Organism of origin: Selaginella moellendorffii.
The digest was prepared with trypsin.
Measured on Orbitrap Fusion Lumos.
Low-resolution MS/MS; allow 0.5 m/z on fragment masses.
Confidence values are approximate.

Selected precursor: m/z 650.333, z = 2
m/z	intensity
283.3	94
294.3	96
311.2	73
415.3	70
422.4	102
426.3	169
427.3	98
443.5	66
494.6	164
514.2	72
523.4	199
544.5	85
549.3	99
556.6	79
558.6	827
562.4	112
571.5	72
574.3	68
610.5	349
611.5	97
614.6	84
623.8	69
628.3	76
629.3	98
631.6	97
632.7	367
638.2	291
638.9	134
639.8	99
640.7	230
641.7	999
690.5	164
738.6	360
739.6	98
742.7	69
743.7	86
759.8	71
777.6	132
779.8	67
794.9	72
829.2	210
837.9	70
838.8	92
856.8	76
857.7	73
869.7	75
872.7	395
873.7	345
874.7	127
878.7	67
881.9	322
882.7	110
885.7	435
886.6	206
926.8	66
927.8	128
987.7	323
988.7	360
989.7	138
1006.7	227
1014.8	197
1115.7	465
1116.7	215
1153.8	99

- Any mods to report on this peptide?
  No modification to report.

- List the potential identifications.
  AITEFQSTQFK (99%)

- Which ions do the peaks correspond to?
  y2 294.3
y3 422.4
y4 523.4
y5 610.5
y6 738.6
y7 885.7
y7^2 443.5
y8 1014.8
y9 1115.7
y9^2 558.6
b4 415.3
b5 562.4
b6 690.5
b7 777.6
b8 878.7
b9 1006.7
b10 1153.8
b5-H2O 544.5
b9-H2O 988.7
prec-H2O^2 641.7
y5 13C 611.5
y6 13C 739.6
y7 13C 886.6
b9-H2O 13C 989.7
y9 13C 1116.7

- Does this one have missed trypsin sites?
  Missed cleavages: none.

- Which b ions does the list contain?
  b4, b5, b6, b7, b8, b9 and b10.